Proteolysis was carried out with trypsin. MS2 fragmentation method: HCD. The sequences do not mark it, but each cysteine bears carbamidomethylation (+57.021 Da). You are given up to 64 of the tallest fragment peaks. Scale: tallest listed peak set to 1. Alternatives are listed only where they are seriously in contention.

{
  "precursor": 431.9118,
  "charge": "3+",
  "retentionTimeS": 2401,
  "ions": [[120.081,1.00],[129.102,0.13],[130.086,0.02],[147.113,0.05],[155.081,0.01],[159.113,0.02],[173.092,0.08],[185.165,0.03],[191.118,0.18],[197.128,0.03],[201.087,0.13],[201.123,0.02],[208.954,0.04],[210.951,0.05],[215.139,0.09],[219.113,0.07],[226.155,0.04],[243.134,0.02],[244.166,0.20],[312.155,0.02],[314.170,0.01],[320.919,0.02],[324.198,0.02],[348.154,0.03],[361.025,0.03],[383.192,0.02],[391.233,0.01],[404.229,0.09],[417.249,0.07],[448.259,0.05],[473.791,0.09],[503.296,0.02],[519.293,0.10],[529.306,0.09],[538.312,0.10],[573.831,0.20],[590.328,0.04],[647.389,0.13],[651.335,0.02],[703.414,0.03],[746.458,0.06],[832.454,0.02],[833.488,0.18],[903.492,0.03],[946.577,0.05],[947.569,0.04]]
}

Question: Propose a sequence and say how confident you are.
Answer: FAELSVKAGFPK
Reliability: 99%

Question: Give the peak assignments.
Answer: 147.113 (y1), 244.166 (y2), 391.233 (y3), 448.259 (y4), 519.293 (y5), 647.389 (y6), 324.198 (y6 2+), 746.458 (y7), 833.488 (y8), 417.249 (y8 2+), 946.577 (y9), 473.791 (y9 2+), 538.312 (y10 2+), 573.831 (y11 2+), 219.113 (b2), 348.154 (b3), 903.492 (b9), 129.102 (y1-H2O), 130.086 (y1-NH3), 226.155 (y2-H2O), 529.306 (y10-H2O 2+), 191.118 (a2), 173.092 (int AE-CO), 201.087 (int AE), 201.123 (int LS), 215.139 (int EL-CO), 243.134 (int EL), 314.170 (int AEL), 404.229 (int KAGF), 120.081 (imm. F)

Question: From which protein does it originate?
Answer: Mitochondrial 10-formyltetrahydrofolate dehydrogenase (ALDH1L2, Q3SY69), residues 630 to 641.

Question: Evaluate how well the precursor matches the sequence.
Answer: Computed m/z 431.9116, giving +0.5 ppm error.